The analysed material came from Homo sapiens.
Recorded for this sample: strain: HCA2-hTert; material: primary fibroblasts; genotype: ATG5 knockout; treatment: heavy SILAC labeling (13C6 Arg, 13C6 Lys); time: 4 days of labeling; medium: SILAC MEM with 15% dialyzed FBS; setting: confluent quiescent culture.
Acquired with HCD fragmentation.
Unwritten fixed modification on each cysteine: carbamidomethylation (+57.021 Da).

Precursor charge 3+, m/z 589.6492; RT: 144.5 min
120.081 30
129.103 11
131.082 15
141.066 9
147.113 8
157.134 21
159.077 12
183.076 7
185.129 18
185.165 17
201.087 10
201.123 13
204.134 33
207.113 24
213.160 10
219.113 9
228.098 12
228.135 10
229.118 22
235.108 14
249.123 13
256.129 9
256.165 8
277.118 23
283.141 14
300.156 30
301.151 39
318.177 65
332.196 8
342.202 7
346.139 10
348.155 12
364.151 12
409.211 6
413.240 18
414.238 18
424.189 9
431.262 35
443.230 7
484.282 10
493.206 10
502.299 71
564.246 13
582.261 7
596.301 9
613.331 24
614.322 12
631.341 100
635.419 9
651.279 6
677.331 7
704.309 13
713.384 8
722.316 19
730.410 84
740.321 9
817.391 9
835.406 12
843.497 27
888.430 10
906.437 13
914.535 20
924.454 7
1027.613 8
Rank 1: GTSFEFALAIVEALNGK (confident)
Modified residues: none
Elemental formula: C81H127N19O25
Calculated mass: 1765.9251 Da
Explained intensity: 88%
Cleavages seen: 11 of 16
Species: Homo sapiens
Labelled peaks:
120.08: immonium F
129.10: y1-18
131.08: a2
141.07: b2-18
147.11: y1
157.13: internal AL-28
159.08: b2
183.08: internal EA-18
185.13: internal AL
185.17: internal IV-28
201.09: internal EA
201.12: internal VE-28
204.13: y2
207.11: internal SF-28
213.16: internal IV
219.11: internal FA
228.10: b3-18
228.14: internal LN
229.12: internal VE
235.11: internal SF
249.12: internal FE-28
256.17: internal ALA
277.12: internal FE
300.16: internal VEA
301.15: y3-17
318.18: y3
332.20: internal FAL
342.20: internal IVE
346.14: internal SFE-18
348.16: internal EFA
364.15: internal SFE
413.24: y8-18^2
414.24: y4-17
424.19: internal FEF
431.26: y4
502.30: y5
613.33: y6-18
614.32: y6-17
631.34: y6
651.28: b6-18
713.38: y7-17
722.32: b7-18
730.41: y7
740.32: b7
835.41: b8-18
843.50: y8
906.44: b9-18
914.54: y9
924.45: b9
1027.61: y10